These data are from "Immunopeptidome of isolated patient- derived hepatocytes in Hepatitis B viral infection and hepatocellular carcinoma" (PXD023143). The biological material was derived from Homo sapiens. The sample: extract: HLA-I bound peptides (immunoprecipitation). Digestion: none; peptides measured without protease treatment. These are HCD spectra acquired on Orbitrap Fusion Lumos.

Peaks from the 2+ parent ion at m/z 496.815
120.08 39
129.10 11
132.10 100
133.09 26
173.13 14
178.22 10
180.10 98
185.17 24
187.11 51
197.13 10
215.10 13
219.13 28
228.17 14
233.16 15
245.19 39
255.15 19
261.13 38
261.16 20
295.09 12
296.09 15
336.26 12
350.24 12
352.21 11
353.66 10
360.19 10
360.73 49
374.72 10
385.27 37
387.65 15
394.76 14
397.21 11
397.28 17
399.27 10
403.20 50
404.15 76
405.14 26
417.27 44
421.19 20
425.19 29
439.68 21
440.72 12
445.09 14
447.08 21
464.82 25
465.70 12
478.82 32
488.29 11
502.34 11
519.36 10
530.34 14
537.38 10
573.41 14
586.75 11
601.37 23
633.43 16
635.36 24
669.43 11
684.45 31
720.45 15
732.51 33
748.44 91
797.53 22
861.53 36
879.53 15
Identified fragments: y1 +I at 132.10, y2 +L at 245.19, y5 +KIF at 633.43, y6 +V at 732.51, y7 +M(ox) at 879.53, b2 +LM(ox) at 261.13, b3 +V at 360.19, b4 +K at 488.29, b5 +I at 601.37, b6 +F at 748.44, b6^2+ at 374.72, b7 +L at 861.53, b2-CH4SO at 197.13, b5-CH4SO at 537.38, b6-CH4SO at 684.45, b7-CH4SO at 797.53, a6 at 720.45, precursor-CH4SO^2+ at 464.82, int(KIFL) at 502.34, imm F at 120.08
Proposed sequence: LM(ox)VKIFLI, firm, 99%
Modified residues: oxidation on M2
Chemical formula: C49H85N9O10S
Theoretical neutral mass: 991.6140 Da
Intensity explained: 37%
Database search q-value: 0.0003
Precursor neutral mass: 991.615 Da
Residues whose order the peaks leave open: none